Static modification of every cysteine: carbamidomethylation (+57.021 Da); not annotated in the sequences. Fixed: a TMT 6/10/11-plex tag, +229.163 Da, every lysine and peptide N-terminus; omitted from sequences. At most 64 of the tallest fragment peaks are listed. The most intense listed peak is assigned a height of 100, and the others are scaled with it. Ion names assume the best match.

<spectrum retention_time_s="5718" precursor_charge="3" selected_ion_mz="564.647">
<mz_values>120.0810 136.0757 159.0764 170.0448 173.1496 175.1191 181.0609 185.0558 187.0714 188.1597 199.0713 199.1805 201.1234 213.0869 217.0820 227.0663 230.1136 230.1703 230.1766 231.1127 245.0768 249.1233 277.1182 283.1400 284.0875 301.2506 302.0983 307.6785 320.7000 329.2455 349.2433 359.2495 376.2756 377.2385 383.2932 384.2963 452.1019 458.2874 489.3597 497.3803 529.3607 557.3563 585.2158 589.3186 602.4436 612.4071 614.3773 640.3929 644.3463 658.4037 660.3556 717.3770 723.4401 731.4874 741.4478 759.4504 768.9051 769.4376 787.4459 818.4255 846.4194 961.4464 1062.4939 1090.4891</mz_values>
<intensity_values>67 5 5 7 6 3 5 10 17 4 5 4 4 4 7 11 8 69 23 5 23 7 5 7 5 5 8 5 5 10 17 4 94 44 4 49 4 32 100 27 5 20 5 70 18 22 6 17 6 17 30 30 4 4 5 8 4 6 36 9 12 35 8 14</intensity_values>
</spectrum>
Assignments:
489.3597 y2
376.2756 y1
589.3186 b3
230.1703 intact tag
120.0810 Imm-F
377.2385 b1
961.4464 b7
660.3556 b4
717.3770 b5
245.0768 int(ED)
602.4436 y3
187.0714 int(DA)
349.2433 a1
1090.4891 b8
846.4194 b6
227.0663 int(ED-H2O)
818.4255 a6
1062.4939 a8
302.0983 int(GED)
217.0820 int(ED-CO)
284.0875 int(GED-H2O)
585.2158 int(PDAGED)
159.0764 int(DA-CO)
213.0869 int(PD)
359.2495 y1-NH3
731.4874 y4
Likeliest peptide: FPDAGEDELLK [99%]
Matched intensity: 64%
Cleavages seen: 9 of 10
Protein match: Ras GTPase-activating-like protein IQGAP1 (IQGAP1, P46940)
Residues: 1175-1185
Species: Homo sapiens
Neutral mass: 1690.919 Da

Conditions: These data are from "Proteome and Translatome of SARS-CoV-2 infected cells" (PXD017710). The sample is from Homo sapiens. Sample conditions: run type: fraction series; material: cells; fraction: 2. Digestion: trypsin. Instrument: Q Exactive HF (fragmentation by HCD).